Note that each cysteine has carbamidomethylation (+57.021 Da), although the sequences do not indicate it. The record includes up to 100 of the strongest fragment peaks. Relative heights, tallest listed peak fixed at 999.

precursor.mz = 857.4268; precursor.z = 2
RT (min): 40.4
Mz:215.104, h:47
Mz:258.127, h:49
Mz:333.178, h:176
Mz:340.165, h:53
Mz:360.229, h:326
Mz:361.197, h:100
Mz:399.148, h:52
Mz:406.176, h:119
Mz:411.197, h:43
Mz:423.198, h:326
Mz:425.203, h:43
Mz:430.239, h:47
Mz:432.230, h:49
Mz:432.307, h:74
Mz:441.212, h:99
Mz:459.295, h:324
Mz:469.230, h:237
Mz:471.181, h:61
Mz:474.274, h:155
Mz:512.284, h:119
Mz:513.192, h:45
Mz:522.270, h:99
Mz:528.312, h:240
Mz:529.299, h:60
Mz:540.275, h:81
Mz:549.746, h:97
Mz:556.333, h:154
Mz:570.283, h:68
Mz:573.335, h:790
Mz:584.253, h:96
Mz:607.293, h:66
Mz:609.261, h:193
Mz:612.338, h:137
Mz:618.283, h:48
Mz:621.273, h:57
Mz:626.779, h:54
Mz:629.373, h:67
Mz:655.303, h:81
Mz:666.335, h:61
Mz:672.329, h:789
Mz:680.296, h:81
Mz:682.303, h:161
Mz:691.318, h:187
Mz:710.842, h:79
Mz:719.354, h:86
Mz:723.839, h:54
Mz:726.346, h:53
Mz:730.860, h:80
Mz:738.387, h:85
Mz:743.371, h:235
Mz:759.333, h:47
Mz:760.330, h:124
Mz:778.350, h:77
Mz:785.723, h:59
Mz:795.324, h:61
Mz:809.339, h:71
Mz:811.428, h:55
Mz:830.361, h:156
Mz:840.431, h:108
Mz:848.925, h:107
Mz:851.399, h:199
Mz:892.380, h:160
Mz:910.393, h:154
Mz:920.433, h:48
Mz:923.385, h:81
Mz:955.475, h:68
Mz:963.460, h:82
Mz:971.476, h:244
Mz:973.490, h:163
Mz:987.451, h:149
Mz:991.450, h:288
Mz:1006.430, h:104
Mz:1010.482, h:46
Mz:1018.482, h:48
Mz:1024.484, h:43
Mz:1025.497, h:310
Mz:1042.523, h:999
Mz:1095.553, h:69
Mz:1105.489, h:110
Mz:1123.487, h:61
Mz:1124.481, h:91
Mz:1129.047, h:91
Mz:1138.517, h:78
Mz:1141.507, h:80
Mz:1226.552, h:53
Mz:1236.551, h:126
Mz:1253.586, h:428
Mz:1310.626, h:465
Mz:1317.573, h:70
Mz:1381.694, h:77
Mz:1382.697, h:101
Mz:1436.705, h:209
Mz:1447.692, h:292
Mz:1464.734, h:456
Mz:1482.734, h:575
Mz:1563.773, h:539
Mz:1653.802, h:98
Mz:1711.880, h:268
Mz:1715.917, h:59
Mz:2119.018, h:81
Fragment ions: 333.178 y3+ +TVN, 672.329 y7+, 743.371 y8+ +A, 1141.507 y12+, 360.229 b3+ +LVF, 459.295 b4+ +V, 573.335 b5+ +N, 971.476 b9+, 1042.523 b10+ +A, 1310.626 b13+ +PNG, 1381.694 b14+ +A, 1482.734 b15+ +T, 215.104 y2-NH3+, 655.303 y7-NH3+, 726.346 y8-NH3+, 1123.487 y12-H2O+, 1124.481 y12-NH3+, 1025.497 b10-NH3+, 1464.734 b15-H2O+, 1563.773 b16-H2O+, 848.925 p-NH3++, 399.148 PDAD internal, 441.212 PNGAT internal, 540.275 PNGATV internal, 1382.697 b14+ isotope
Leading candidate: LVFVNPDADAPNGATVN
Probability correct: 99%
Could also be: none close
Modified residues: none; Molecular formula: C75H116N20O26; Theoretical neutral mass: 1712.8370 Da; Error: +1.2 ppm; Share of listed intensity explained: 46%; Cleavages seen: 8 of 16; From protein: Methionine--tRNA ligase (metG, A5FLM7); Position in protein: 695-711; Neutral mass: 1712.839 Da

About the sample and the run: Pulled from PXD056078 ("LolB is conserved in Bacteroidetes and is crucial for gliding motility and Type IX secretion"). The sample analysed here came from Flavobacterium johnsoniae. Outer membrane fractions of Flavobacterium johnsoniae wild type and lolA1 or lolB1 deletion strains grown in rich CYE medium were compared by label-free proteomics. The aim was to see which outer membrane proteins and lipoproteins, especially gliding and Type IX secretion components, depend on LolA1 and LolB1. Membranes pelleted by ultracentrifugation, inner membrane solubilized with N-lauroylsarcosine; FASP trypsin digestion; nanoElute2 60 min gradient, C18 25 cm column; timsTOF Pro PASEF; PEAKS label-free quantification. The protease used was trypsin. The instrument in this experiment was timsTOF Pro.